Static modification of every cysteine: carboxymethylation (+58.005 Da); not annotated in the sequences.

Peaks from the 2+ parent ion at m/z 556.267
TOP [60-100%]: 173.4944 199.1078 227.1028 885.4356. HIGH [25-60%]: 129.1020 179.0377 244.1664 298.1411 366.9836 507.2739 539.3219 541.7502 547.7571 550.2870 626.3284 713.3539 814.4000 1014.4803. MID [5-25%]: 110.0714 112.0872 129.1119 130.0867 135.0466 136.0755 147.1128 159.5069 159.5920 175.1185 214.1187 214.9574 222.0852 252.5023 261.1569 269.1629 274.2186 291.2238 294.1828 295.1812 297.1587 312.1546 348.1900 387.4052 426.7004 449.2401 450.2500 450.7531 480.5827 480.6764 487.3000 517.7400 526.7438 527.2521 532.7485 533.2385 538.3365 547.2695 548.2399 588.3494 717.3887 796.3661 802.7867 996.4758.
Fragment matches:
y1: 147.1128
y3: 261.1569
y4: 348.1900
y5: 449.2401
y6: 550.2870
y7: 713.3539
y8: 814.4000
y9: 885.4356
y10: 1014.4803
b2: 227.1028
b3: 298.1411
y1-H2O: 129.1020
y1-NH3: 130.0867
y10-H2O: 996.4758
a2: 199.1078
parent-H2O++: 547.2695
parent-NH3++: 547.7571
Y immonium: 136.0755
What it could be:
1) PEATYTTSGGK 99%
Molecular formula: C47H74N12O19
Explained intensity: 48%
Protein match: Ephrin type-A receptor 2 (EPHA2, P29317)
Location: 768-778
Organism: Homo sapiens
Order taken from the database: none

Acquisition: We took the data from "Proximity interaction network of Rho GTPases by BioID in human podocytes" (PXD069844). This sample is of Homo sapiens origin. Digestion was done with trypsin. Instrument = Orbitrap Fusion.